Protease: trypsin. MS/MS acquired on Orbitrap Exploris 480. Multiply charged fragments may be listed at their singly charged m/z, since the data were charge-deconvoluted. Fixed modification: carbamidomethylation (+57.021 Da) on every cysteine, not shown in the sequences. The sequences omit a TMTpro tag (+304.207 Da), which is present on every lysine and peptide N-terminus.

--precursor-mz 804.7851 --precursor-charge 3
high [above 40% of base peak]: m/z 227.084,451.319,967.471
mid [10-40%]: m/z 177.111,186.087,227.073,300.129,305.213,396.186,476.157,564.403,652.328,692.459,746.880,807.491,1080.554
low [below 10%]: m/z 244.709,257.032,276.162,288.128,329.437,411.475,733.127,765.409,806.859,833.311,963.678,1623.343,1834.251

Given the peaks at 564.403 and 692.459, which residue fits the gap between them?
Here the gap is 128.056, a match for glutamine (Q) with its residue mass of 128.059.

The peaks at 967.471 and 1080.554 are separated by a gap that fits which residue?
Gap 113.083: leucine or isoleucine (L/I), residue mass 113.084.

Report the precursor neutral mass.
First m/z − 1.00728, then × 3: 2411.333 Da.

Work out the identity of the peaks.
y1 (451.319) | b6 (967.471) | b3 (652.328) | y4 (807.491) | y2 (564.403) | b7 (1080.554) | intact tag (305.213) | y3 (692.459) | GQN internal (300.129) | GQ internal (186.087) | b4 (765.409)

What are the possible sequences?
MTDLSDIGQNLLDQIK
Chance of being right: 99%

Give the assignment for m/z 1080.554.
The ion at m/z 1080.554 is b7, corresponding to the first 7 residues (MTDLSDI), charge 1+.